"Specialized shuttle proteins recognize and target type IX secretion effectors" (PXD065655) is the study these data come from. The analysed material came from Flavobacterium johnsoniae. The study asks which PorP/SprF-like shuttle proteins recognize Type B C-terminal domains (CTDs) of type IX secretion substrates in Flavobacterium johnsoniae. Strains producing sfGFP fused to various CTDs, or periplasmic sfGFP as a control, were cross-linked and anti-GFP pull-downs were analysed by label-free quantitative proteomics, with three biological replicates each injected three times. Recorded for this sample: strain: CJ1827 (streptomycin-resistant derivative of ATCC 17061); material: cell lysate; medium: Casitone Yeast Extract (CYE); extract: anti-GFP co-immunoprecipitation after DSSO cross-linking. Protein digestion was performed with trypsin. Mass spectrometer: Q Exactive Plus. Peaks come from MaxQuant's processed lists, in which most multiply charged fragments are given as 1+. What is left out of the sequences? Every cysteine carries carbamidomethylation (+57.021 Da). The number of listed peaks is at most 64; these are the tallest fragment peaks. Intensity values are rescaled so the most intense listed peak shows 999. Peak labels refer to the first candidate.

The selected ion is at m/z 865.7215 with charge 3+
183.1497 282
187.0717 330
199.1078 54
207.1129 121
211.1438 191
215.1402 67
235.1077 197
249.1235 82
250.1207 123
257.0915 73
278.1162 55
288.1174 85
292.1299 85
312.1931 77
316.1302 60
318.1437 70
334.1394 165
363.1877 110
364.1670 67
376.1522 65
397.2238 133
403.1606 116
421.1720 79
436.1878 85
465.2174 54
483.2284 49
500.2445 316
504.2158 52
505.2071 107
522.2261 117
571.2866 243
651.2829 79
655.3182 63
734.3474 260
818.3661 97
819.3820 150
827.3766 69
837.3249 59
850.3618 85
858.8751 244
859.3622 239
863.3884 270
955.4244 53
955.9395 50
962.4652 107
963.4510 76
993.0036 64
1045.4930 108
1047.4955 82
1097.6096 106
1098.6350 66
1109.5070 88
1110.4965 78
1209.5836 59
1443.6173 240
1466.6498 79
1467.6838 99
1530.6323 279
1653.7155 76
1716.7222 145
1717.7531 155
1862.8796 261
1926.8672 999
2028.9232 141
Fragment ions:
- 363.1877: y3
- 500.2445: y4
- 571.2866: y5
- 734.3474: y6
- 863.3884: y7
- 962.4652: y8
- 1109.5070: y9
- 1443.6173: y12
- 1530.6323: y13
- 1716.7222: y14
- 858.8751: y14^2
- 1926.8672: y16
- 187.0717: b2
- 334.1394: b3
- 421.1720: b4
- 483.2284: y4-17
- 1045.4930: y9-64
- 1466.6498: y13-64
- 850.3618: y14-17^2
- 1862.8796: y16-64
- 955.4244: y16-17^2
- 316.1302: b3-18
- 403.1606: b4-18
- 651.2829: b6-18
- 1047.4955: b9-18
- 183.1497: internal PI-28
- 199.1078: internal TP
- 207.1129: internal FS-28
- 211.1438: internal PI
- 235.1077: internal FS
- 249.1235: internal FT
- 250.1207: internal NY-28
- 278.1162: internal NY
- 312.1931: internal TPI
- 376.1522: internal M[Oxidation]VE
- 397.2238: internal PIW
- 655.3182: internal PIWSGN
Possible peptides:
1) GEFSFTPIWSGNYM[Oxidation]VEYAHTDK, confident
Modifications: oxidation on M14; Elemental formula: C119H163N27O37S; Error: +0.1 ppm; Intensity explained: 72%; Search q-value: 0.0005; Precursor neutral mass: 2594.143 Da; Residues the ladder does not order: G1-E2, F5-T6, P7-I8, G11-Y13, T20-K22